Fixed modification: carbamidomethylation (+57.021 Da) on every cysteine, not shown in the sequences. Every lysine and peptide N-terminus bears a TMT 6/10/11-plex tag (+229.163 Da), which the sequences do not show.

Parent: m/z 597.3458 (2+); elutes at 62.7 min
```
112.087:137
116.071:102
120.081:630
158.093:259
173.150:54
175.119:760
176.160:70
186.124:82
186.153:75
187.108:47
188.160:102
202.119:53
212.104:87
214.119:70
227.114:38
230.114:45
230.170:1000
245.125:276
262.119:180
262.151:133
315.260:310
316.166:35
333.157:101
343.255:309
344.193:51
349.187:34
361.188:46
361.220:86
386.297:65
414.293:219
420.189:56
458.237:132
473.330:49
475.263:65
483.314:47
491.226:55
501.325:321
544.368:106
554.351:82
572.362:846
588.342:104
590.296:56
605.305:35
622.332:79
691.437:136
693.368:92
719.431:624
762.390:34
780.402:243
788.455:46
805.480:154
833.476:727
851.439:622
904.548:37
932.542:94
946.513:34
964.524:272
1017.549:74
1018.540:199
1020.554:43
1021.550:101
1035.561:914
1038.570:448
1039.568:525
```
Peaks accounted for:
- y1 +R, 175.119
- y2 +S, 262.151
- y3 +V, 361.220
- y4 +N, 475.263
- y5 +F, 622.332
- y6 +A, 693.368
- y7 +S, 780.402
- y8 +A, 851.439
- b1 +L, 343.255
- b2 +A, 414.293
- b3 +S, 501.325
- b4 +A, 572.362
- b5 +F, 719.431
- b6 +N, 833.476
- b7 +V, 932.542
- y1-NH3, 158.093
- y2-NH3, 245.125
- y3-NH3, 344.193
- y4-NH3, 458.237
- y5-NH3, 605.305
- y7-H2O, 762.390
- b3-H2O, 483.314
- b4-H2O, 554.351
- a1, 315.260
- a2, 386.297
- a3, 473.330
- a4, 544.368
- a5, 691.437
- a6, 805.480
- a7, 904.548
- precursor-H2O++, 588.342
- internal NV-CO, 186.124
- internal VS, 187.108
- internal ASA-H2O, 212.104
- internal NV, 214.119
- internal ASA, 230.114
- internal FN, 262.119
- internal AFN, 333.157
- internal FNV, 361.188
- internal SAFN, 420.189
- immonium R-NH3, 112.087
- immonium F, 120.081
- cleaved tag, 230.170
First choice: LASAFNVSR
Conf.: firm
Other possibilities: n/a
Formula: C50[13C]4H89N14[15N]O15 | Calculated mass: 1192.6767 Da | Mass error: +0.3 ppm | Bond coverage: 8 of 8 | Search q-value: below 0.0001

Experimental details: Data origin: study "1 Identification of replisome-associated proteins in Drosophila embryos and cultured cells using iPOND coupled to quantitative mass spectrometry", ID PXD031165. The biological material was derived from Drosophila melanogaster. Sample details: extract: iPOND streptavidin pull-down of EdU-labelled nascent chromatin; multiplexed conditions: EdU pulse and thymidine chase replicates. The digesting enzyme was trypsin. Precursors were fragmented using HCD.